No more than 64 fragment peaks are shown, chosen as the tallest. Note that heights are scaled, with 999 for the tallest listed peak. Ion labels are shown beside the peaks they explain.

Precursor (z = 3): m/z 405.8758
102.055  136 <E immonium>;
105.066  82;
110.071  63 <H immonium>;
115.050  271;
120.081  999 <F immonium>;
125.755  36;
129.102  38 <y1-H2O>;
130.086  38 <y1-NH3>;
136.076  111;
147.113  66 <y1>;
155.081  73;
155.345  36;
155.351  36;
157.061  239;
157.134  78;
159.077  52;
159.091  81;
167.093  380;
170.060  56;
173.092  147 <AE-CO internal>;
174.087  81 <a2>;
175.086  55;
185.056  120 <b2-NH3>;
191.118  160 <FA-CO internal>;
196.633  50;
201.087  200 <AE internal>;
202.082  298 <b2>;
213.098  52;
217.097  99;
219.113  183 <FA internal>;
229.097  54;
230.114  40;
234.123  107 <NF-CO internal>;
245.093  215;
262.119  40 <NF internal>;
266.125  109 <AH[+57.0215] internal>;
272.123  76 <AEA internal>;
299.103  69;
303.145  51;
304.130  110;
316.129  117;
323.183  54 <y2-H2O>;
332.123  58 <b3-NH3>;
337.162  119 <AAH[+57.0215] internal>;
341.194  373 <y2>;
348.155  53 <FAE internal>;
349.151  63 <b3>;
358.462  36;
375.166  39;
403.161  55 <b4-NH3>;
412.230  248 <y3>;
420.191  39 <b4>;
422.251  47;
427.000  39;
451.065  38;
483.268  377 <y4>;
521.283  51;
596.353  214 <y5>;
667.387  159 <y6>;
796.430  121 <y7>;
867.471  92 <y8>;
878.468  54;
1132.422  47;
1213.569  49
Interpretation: SNFAEALAAH[+57.0215]K
Assignment confidence: probable
Could also be: none
PTMs: carbamidomethylation on H10 | Molecular formula: C53H82N16O17 | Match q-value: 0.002 | From protein: Protein disulfide-isomerase (P4HB, P07237) | Location: 32-42 | Organism: Homo sapiens

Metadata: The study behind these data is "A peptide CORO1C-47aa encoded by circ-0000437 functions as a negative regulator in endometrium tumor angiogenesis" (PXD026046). In terms of species, the sample is from Homo sapiens. Proteins bound to the tagged peptide were pulled down from two endometrial cancer cell lines with anti-HA antibody and compared with IgG control pull-downs to find interaction partners. Sample details: strain: Ishikawa; material: cells; treatment: anti-HA immunoprecipitation. Protein cleavage by trypsin. Acquired on LTQ Orbitrap Elite with HCD.